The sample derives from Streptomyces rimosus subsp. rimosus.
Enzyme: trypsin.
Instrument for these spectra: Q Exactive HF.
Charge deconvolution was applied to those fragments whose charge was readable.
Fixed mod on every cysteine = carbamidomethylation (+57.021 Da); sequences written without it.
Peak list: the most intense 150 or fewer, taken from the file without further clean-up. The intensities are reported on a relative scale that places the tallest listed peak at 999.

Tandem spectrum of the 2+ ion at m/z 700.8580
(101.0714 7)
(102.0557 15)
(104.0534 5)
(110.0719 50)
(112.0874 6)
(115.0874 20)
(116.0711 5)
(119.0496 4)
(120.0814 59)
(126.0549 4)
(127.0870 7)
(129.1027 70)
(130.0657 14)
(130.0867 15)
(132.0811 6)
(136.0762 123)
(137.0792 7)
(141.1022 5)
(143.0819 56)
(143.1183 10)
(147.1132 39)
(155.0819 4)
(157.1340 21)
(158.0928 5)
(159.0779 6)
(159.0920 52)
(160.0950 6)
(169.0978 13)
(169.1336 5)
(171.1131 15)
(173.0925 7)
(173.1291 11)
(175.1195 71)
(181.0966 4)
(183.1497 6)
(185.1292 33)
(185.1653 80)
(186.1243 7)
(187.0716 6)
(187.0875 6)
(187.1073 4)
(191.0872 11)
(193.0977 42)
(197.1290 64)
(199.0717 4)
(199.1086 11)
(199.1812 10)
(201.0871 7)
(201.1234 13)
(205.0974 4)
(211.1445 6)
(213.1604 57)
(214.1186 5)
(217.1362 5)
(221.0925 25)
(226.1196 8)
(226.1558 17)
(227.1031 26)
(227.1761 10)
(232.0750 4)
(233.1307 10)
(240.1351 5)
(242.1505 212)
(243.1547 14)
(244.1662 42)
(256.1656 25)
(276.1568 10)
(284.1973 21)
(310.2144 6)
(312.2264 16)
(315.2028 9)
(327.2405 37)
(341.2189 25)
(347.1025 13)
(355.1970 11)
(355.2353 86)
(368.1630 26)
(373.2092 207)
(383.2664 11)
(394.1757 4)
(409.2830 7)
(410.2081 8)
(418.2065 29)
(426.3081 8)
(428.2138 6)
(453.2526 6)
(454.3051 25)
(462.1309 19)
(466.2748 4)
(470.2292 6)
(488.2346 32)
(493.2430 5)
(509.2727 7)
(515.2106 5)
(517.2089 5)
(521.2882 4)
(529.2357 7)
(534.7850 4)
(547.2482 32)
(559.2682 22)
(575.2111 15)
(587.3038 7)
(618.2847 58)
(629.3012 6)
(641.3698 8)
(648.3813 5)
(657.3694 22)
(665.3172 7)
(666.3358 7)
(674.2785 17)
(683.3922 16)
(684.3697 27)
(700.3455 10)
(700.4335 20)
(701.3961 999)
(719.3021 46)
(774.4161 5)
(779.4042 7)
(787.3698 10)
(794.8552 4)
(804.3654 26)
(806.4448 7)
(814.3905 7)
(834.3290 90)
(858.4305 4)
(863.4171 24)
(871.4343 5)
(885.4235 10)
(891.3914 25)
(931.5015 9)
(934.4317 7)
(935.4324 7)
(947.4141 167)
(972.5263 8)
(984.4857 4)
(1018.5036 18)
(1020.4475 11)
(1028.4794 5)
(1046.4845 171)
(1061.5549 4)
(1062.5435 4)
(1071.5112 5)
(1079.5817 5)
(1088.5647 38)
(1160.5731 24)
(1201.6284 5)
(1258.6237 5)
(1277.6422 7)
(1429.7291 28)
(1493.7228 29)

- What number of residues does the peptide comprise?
  13 residues.

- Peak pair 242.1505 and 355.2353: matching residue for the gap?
  For a gap of 113.0848, the match is leucine or isoleucine (L/I), with residue mass 113.0841.

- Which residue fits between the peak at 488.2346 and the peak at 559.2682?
  The observed gap, 71.0336, agrees with the residue mass of alanine (A), 71.0371.

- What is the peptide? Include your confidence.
  AAVIVLDCADPEK
ID confidence: 99%
Other possibilities: nothing close

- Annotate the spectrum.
  147.11: y1
276.16: y2
373.21: y3
488.23: y4
559.27: y5
719.30: y6
834.33: y7
947.41: y8
1046.48: y9
1258.62: y11
143.08: b2
242.15: b3
355.24: b4
454.31: b5
129.10: y1-H2O
130.09: y1-NH3
355.20: y3-H2O
470.23: y4-H2O
1028.48: y9-H2O
115.09: a2
327.24: a4
426.31: a5
284.20: internal-AVI
312.23: internal-VIV
347.10: internal-DCA
383.27: internal-AVIV
462.13: internal-DCAD
102.06: imm(E)
243.15: b3 isotope

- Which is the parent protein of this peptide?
  Glyoxalase-like domain protein (SRIMR7_06340, A0ABY3YUQ1), residues 6 to 18.